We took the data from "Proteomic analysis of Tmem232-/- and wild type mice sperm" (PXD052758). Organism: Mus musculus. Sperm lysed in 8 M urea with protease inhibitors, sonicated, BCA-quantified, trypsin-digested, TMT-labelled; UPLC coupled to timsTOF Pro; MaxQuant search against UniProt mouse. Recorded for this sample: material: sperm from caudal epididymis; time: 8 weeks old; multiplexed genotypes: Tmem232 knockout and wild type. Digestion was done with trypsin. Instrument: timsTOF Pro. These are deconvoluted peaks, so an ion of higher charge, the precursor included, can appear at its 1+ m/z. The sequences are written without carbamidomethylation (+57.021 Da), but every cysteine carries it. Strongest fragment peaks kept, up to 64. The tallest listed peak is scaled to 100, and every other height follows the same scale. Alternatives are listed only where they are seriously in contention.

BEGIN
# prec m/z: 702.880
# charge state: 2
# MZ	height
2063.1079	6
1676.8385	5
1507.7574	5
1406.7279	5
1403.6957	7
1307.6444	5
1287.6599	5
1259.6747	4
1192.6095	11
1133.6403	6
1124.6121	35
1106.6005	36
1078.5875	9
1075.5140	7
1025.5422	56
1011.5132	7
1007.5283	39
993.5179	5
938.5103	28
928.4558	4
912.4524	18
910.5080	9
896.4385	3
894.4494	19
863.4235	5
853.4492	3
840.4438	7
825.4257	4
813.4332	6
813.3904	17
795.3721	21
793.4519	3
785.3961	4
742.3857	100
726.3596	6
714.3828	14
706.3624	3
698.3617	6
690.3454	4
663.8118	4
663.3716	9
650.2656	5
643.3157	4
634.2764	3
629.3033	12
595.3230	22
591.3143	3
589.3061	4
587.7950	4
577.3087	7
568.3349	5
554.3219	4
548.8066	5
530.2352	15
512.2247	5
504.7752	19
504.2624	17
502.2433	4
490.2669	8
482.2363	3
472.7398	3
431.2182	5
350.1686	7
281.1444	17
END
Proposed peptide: IVGSTHFPVSVYV (99%)
Calculated mass: 1403.7449 Da | Protein's organism: Mus musculus | Neutral mass: 1403.745 Da | Termini: one end was not made by the enzyme | Order taken from the database: I1-V2, G3-H6, P8-V9
Interpreted peaks: {"281.1444": "y2", "663.3716": "y6", "1192.6095": "y11", "595.3230": "b6", "742.3857": "b7", "938.5103": "b9", "1025.5422": "b10", "1124.6121": "b11", "1287.6599": "b12", "587.7950": "y11-H2O++", "577.3087": "b6-H2O", "1007.5283": "b10-H2O", "504.2624": "b10-H2O++", "1106.6005": "b11-H2O", "1259.6747": "a12", "350.1686": "internal-SVY"}